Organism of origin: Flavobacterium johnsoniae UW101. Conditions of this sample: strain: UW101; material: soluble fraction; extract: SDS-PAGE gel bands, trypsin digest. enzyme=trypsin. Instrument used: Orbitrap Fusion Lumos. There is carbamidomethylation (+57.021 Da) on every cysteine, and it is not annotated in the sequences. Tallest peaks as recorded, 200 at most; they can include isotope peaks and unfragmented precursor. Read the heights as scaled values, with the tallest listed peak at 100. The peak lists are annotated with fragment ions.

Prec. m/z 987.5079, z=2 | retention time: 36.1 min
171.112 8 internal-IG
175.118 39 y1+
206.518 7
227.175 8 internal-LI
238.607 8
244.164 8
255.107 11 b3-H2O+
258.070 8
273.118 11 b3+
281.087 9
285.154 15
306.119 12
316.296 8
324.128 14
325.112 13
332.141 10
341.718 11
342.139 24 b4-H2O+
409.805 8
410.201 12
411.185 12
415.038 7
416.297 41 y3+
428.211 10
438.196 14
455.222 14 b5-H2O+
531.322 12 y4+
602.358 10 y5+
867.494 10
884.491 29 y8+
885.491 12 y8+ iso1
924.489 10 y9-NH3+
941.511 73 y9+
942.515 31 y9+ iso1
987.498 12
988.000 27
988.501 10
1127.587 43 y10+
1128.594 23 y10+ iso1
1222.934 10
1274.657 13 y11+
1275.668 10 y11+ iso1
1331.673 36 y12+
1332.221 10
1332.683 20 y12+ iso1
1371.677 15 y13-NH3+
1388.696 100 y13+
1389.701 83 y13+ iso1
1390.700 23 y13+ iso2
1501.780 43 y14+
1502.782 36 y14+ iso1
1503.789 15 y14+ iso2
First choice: GNTSLIGGFWGPNAADLKR, probability 99%
Precursor error: -5.4 ppm | Explained intensity: 75% | Measured neutral mass: 1973.001 Da | Order not shown by the fragments: G1-T3, S4-L5, P12-A14, L17-K18